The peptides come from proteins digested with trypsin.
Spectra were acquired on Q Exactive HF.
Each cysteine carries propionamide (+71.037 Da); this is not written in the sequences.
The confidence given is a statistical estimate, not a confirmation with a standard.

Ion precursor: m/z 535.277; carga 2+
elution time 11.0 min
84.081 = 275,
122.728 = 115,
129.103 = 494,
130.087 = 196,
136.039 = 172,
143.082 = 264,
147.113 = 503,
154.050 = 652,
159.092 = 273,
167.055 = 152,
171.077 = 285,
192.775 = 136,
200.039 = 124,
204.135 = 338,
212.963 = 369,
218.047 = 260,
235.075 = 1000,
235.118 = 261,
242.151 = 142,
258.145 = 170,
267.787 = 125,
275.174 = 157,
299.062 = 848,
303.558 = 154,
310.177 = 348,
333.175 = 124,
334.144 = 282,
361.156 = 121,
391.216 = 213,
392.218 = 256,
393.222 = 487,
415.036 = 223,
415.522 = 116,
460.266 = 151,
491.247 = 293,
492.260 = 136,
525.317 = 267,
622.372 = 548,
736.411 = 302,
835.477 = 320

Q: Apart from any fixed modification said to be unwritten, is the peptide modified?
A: Yes, it has oxidation on M2.

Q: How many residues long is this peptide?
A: 9 residues in total.

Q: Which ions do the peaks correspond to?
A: 147.113 is y1+ +K | 275.174 is y2+ +Q | 525.317 is y4+ +HI | 622.372 is y5+ +P | 736.411 is y6+ +N | 835.477 is y7+ +V | 235.075 is b2+ +SM(ox) | 334.144 is b3+ +V | 129.103 is y1-H2O+ | 130.087 is y1-NH3+ | 258.145 is y2-NH3+ | 171.077 is b2-CH4SO+ | 361.156 is int M(ox)VN | 84.081 is immonium K-NH3

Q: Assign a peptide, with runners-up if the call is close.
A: SM(ox)VNPHIQK
Confidence in the match: 0.99

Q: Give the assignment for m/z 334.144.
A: m/z 334.144 is b3+: the first 3 residues (SMV), charge 1+.

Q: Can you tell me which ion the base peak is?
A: Identity of m/z 235.075: b2+ - the first 2 residues (SM), charge 1+.

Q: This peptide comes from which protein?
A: CDGSH iron-sulfur domain-containing protein 1 (CISD1, Q3ZBU2), residues 41 to 49.